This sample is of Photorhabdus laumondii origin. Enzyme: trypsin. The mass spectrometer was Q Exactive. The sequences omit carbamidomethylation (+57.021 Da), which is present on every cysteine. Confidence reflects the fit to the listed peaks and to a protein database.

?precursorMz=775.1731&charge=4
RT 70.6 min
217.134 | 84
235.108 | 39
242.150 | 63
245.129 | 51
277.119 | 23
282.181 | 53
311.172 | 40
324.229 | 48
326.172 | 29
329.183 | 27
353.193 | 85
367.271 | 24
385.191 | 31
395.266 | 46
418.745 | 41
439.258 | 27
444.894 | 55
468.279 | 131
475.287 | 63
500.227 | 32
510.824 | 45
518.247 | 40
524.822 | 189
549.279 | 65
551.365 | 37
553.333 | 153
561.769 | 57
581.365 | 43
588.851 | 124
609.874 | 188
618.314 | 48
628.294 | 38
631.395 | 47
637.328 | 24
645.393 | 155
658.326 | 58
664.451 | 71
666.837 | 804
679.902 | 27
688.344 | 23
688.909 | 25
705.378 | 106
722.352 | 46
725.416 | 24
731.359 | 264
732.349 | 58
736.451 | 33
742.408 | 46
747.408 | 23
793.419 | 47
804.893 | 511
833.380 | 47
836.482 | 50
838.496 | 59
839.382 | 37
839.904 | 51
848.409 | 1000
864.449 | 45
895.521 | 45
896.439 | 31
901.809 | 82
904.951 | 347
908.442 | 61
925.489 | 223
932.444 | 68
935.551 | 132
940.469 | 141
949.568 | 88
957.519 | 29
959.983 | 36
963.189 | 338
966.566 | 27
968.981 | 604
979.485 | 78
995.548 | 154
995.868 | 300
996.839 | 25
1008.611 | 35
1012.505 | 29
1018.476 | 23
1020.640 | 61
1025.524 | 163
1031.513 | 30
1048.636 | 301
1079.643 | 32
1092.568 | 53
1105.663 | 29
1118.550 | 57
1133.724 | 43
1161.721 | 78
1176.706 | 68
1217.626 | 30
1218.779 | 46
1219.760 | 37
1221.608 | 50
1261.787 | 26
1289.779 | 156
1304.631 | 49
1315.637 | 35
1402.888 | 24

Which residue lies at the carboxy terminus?
R = arginine.

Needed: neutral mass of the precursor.
The calculation (m/z − 1.00728) × 4 returns 3096.663 Da.

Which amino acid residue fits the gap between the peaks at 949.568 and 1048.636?
Gap of 99.068 observed, consistent with residue mass 99.068 for valine (V).

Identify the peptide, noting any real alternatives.
LPLALRPGMVIGALSFEPLSGSADRPYNR (99%)

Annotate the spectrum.
235.108 int(SF) | 242.150 int(IGA) | 277.119 int(FE) | 282.181 int(PLA) | 324.229 b3 | 329.183 int(GALS) | 353.193 y5 2+ | 367.271 a4 | 385.191 int(PGMV) | 395.266 b4 | 444.894 y12 3+ | 475.287 b9 2+ | 524.822 b10 2+ | 549.279 y4 | 551.365 int(PLALR) | 561.769 y10 2+ | 581.365 b11 2+ | 609.874 b12 2+ | 618.314 y11 2+ | 645.393 b13 2+ | 658.326 y12-NH3 2+ | 664.451 b6 | 666.837 y12 2+ | 705.378 y5 | 722.352 y13-H2O 2+ | 731.359 y13 2+ | 736.451 b15-H2O 2+ | 804.893 y14 2+ | 839.904 y15-NH3 2+ | 848.409 y15 2+ | 896.439 y16-NH3 2+ | 901.809 y25 3+ | 904.951 y16 2+ | 925.489 y26 3+ | 940.469 y17 2+ | 949.568 b9 | 959.983 y18-H2O 2+ | 963.189 y27 3+ | 968.981 y18 2+ | 1018.476 y9-NH3 | 1020.640 a10 | 1025.524 y19 2+ | 1048.636 b10 | 1133.724 a11 | 1161.721 b11 | 1217.626 y23 2+ | 1261.787 a13 | 1289.779 b13 | 1315.637 y12-NH3

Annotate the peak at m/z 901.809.
m/z 901.809 = y25 3+; the last 25 residues (LRPGMVIGALSFEPLSGSADRPYNR), charge 3+.

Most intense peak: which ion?
m/z 848.409 is identified as y15 2+, representing the last 15 residues (SFEPLSGSADRPYNR), charge 2+.

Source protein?
dCTP deaminase (dcd, Q7N6J3), residues 145 to 173.

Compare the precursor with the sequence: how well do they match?
+2.9 ppm, based on a calculated m/z of 775.1708.